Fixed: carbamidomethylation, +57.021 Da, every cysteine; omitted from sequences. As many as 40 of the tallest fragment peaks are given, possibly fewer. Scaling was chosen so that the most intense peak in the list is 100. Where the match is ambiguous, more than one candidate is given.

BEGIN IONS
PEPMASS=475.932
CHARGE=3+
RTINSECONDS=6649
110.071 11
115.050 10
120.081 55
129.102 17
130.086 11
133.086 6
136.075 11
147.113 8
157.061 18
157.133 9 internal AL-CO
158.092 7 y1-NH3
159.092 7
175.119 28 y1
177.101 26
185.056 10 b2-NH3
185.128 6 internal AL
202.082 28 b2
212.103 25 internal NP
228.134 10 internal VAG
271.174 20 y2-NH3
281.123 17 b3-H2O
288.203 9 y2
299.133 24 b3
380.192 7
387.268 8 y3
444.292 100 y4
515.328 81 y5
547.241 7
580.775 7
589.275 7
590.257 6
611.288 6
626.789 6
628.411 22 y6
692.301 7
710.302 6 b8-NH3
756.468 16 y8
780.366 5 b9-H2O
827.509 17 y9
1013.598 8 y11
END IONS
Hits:
* SNPNSVAGALAGVLR	0.99
Mods: none; Chemical formula: C60H104N20O20; Calculated monoisotopic mass: 1424.7736 Da; Bonds covered: 11 of 14; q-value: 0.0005; Observed mass: 1424.774 Da; Stretches of unproven order: S1-N2, S5-V6, G8-A9

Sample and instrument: enzyme=trypsin. Fragment spectra were generated by HCD and measured on Q Exactive.